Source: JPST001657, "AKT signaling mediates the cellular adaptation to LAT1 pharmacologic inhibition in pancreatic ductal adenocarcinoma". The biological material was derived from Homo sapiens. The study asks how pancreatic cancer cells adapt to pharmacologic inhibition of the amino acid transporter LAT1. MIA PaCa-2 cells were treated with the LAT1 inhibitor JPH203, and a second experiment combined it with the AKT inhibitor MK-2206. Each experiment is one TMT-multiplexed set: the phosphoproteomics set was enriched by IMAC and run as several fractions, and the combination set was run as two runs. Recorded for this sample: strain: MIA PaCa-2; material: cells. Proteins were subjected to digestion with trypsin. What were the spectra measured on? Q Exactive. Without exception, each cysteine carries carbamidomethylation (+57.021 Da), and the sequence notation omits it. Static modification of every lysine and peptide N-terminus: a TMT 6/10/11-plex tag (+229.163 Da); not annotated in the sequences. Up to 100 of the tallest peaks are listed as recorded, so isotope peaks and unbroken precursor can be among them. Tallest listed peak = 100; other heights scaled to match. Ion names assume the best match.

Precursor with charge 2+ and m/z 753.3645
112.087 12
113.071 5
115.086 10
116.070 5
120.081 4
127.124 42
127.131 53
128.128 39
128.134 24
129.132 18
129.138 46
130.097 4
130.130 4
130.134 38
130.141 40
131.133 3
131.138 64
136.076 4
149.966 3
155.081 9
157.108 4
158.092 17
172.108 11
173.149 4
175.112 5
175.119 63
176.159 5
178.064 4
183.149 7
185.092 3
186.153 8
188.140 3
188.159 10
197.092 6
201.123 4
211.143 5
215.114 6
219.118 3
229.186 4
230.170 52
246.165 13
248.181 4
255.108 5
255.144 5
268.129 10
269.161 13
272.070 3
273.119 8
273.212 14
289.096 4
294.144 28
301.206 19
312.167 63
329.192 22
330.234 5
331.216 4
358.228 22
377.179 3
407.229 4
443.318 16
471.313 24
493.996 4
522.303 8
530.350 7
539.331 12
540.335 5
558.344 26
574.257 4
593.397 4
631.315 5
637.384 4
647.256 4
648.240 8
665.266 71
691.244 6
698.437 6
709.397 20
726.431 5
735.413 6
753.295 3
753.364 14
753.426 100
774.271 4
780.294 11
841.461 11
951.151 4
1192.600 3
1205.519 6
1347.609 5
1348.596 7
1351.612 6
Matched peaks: 175.12 y1, 377.18 y3, 665.27 y5, 780.29 y6, 1205.52 y11, 301.21 b1, 358.23 b2, 471.31 b3, 558.34 b4, 726.43 b6, 841.46 b7, 157.11 y1-H2O, 158.09 y1-NH3, 273.12 y2-NH3, 647.26 y5-H2O, 648.24 y5-NH3, 637.38 b5-H2O, 273.21 a1, 330.23 a2, 443.32 a3, 530.35 a4, 698.44 a6, 753.36 parent^2+, 185.09 SP internal, 201.12 LS internal, 289.10 CQ internal, 112.09 imm. R-NH3, 230.17 cleaved tag, 127.12 reporter ion, 127.13 reporter ion, 128.13 reporter ion, 128.13 reporter ion, 129.13 reporter ion, 129.14 reporter ion, 130.13 reporter ion, 130.13 reporter ion, 130.14 reporter ion, 131.13 reporter ion, 131.14 reporter ion
Match: AGLSPAN[Deamidated]CQSDR
Conf.: firm, 99%
Mods: deamidation on N7
Share of listed intensity explained: 62%
Protein: Ribosome biogenesis protein BMS1 homolog (BMS1, Q14692)
Protein positions: 549-560
Species: Homo sapiens
Precursor neutral mass: 1504.714 Da
Order not shown by the fragments: P5-A6, C8-Q9, S10-D11